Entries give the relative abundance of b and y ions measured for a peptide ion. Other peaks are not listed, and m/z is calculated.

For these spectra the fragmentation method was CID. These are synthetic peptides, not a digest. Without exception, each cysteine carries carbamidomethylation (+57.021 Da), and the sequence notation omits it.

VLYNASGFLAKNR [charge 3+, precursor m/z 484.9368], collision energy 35
213.160	7	b2
403.238	1	y7++
446.754	4	y8++
539.294	5	y10++
620.825	100	y11++
677.367	8	y12++

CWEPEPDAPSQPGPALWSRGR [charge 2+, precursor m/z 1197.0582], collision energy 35
476.160	4	b3
548.804	2	y10++
656.349	2	y12++
702.255	2	b5
704.876	3	y13++
740.394	100	y14++
846.434	24	y16++
914.335	5	b7
942.527	2	y8
985.372	2	b8
1096.601	4	y10
1297.515	1	b11
1408.744	3	y13
1479.781	26	y14

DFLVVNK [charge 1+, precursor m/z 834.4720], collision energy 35
261.156	21	y2
263.103	33	b2
360.224	55	y3
376.187	100	b3
459.293	28	y4
475.255	91	b4
572.377	20	y5
574.324	31	b5
688.366	16	b6
719.445	51	y6

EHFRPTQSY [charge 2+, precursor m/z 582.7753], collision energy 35
182.081	15	y1
267.109	30	b2
269.113	53	y2
384.693	9	b6++
397.172	15	y3
414.177	30	b3
448.722	43	b7++
492.238	85	b8++
498.219	2	y4
518.254	43	y8++
570.278	43	b4
595.272	79	y5
667.331	2	b5
751.373	77	y6
768.379	6	b6
896.437	23	b7
898.442	100	y7
983.469	6	b8

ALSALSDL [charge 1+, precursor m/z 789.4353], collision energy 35
247.129	2	y2
272.160	9	b3
334.161	3	y3
343.198	19	b4
447.245	15	y4
456.282	70	b5
518.282	14	y5
543.314	36	b6
605.314	26	y6
658.341	100	b7

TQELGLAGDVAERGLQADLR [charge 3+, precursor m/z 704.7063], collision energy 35
230.114	8	b2
288.203	13	y2
359.156	8	b3
464.770	1	y8++
472.240	6	b4
529.262	3	b5
564.810	2	y10++
602.326	2	y5
614.344	11	y11++
642.346	4	b6
670.844	2	b13++
671.857	3	y12++
713.383	2	b7
735.887	30	y14++
755.897	1	b15++
792.429	11	y15++
820.939	65	y16++
855.444	2	b17++
877.481	36	y17++
885.431	1	b9
912.958	8	b18++
942.003	100	y18++

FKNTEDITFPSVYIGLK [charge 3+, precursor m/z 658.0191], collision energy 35
276.171	2	b2
317.218	2	y3
424.711	2	b7++
430.302	4	y4
438.763	69	y8++
475.235	11	b8++
512.297	37	y9++
548.769	19	b9++
562.821	6	y10++
593.366	9	y5
597.295	5	b10++
620.304	4	b5
640.812	5	b11++
690.346	4	b12++
692.434	6	y6
735.331	4	b6
771.877	3	b13++
779.466	13	y7
848.415	11	b7
876.519	100	y8
913.472	4	b16++
949.463	20	b8
1023.587	10	y9
1096.531	32	b9
1124.635	4	y10

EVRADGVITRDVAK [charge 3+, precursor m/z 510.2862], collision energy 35
147.113	2	y1
218.150	3	y2
317.218	16	y3
345.201	1	y6++
401.743	4	y7++
479.788	30	y9++
537.301	1	y10++
549.307	3	b10++
571.283	18	b5
572.820	7	y11++
588.346	1	y5
606.820	41	b11++
628.305	5	b6
656.354	15	b12++
689.394	6	y6
691.873	100	b13++
700.404	13	y13++
727.373	9	b7
802.478	4	y7
840.457	1	b8

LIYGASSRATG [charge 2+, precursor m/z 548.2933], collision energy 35
177.087	5	y2
227.175	25	b2
248.124	2	y3
390.239	9	b3
404.225	8	y4
424.735	5	b8++
435.209	78	y9++
447.260	5	b4
460.253	12	b9++
491.257	19	y5
510.777	89	b10++
518.297	18	b5
578.289	33	y6
605.329	6	b6
649.326	15	y7
692.361	2	b7
706.348	36	y8
848.462	9	b8
869.411	100	y9
919.500	23	b9

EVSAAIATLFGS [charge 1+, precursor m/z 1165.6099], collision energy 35
524.271	1	y5
571.309	7	b6
595.309	7	y6
642.346	7	b7
708.393	5	y7
743.393	18	b8
779.430	1	y8
850.467	2	y9
856.477	49	b9
937.499	2	y10
1003.546	77	b10
1036.567	3	y11
1060.567	100	b11

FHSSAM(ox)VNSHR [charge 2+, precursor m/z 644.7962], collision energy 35
285.135	55	b2
372.167	12	b3
399.210	6	y3
459.199	4	b4
502.733	9	y9++
513.253	10	y4
530.236	13	b5
571.262	13	y10++
612.321	20	y5
677.271	4	b6
759.357	9	y6
776.340	4	b7
830.394	12	y7
890.383	3	b8
917.426	26	y8
1004.458	100	y9
1114.474	6	b10

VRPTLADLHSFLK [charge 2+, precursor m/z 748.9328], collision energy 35
256.177	11	b2
260.197	5	y2
372.724	3	y6++
377.216	1	b7++
407.265	10	y3
433.758	1	b8++
454.277	4	b4
494.297	25	y4
502.288	25	b9++
522.298	4	y9++
545.804	58	b10++
567.361	5	b5
572.822	11	y10++
619.338	59	b11++
621.348	11	y11++
631.356	13	y5
638.398	10	b6
675.880	100	b12++
699.399	8	y12++
744.440	3	y6
753.425	54	b7
859.467	8	y7
866.509	33	b8
930.504	8	y8
1003.568	39	b9
1043.588	4	y9
1090.600	14	b10
1237.669	15	b11
1241.689	54	y11
1350.753	8	b12

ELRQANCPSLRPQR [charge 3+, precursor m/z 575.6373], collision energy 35
175.119	10	y1
335.211	5	y5++
399.235	20	b3
400.230	35	y3
427.254	30	y7++
436.706	20	b7++
485.232	10	b8++
507.269	25	y8++
527.294	20	b4
528.748	10	b9++
556.331	15	y4
564.291	100	y9++
598.331	10	b5
599.809	50	y10++
663.341	55	b11++
669.415	5	y5
711.867	15	b12++
712.374	30	b6
741.889	5	y12++
775.896	80	b13++
798.431	10	y13++
872.404	20	b7